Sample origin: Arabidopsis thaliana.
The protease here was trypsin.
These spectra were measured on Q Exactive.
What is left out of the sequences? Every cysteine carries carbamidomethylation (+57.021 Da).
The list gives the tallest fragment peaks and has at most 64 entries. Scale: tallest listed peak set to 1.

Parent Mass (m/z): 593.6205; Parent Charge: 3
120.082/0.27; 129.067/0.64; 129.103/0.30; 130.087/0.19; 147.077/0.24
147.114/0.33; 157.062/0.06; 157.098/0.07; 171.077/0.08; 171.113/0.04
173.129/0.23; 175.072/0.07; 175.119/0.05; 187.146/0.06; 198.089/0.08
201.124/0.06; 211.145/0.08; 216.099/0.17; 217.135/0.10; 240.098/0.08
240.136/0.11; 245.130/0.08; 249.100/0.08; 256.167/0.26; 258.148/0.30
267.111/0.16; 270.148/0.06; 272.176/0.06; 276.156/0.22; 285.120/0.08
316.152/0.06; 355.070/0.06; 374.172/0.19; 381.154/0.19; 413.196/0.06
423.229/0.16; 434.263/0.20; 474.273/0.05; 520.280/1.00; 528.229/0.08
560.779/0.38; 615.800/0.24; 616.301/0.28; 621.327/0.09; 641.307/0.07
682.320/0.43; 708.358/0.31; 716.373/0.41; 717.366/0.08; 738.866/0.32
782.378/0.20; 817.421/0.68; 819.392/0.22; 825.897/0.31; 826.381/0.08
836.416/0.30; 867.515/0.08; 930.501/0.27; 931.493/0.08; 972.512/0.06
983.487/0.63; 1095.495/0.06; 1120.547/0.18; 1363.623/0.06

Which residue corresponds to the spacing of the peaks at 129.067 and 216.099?
Measured gap 87.032 versus residue mass 87.032: a match to serine (S).

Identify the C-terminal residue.
Lysine, symbol K.

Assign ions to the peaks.
| m/z | ion |
|---|---|
| 120.082 | F immonium |
| 129.067 | b2 |
| 129.103 | y1-H2O |
| 130.087 | y1-NH3 |
| 147.077 | SS-CO internal |
| 147.114 | y1 |
| 157.062 | SS-H2O internal |
| 173.129 | SI-CO internal |
| 175.072 | SS internal |
| 198.089 | b3-H2O |
| 201.124 | SI internal |
| 216.099 | b3 |
| 217.135 | PF-CO internal |
| 245.130 | PF internal |
| 258.148 | y2-H2O |
| 276.156 | y2 |
| 285.120 | b4-H2O |
| 316.152 | SID internal |
| 374.172 | PFE internal |
| 381.154 | DQH internal |
| 413.196 | QHF internal |
| 423.229 | y3 |
| 520.280 | y4 |
| 560.779 | y9^2+ |
| 615.800 | y10-H2O^2+ |
| 616.301 | y10-NH3^2+ |
| 621.327 | y5 |
| 682.320 | y11^2+ |
| 708.358 | y6 |
| 738.866 | y12^2+ |
| 782.378 | y13^2+ |
| 819.392 | y7-NH3 |
| 825.897 | y14^2+ |
| 836.416 | y7 |
| 983.487 | y8 |
| 1120.547 | y9 |
| 1363.623 | y11 |

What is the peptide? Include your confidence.
GASSIDQHFQSTPFEK (prob. 99%)

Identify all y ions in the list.
y1, y2, y3, y4, y5, y6, y7, y8, y9, y11, y12, y13 and y14.

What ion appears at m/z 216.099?
That peak, m/z 216.099, is b3: the first 3 residues (GAS), charge 1+.

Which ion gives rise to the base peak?
The peak at m/z 520.280 comes from y4, that is, the last 4 residues (PFEK), charge 1+.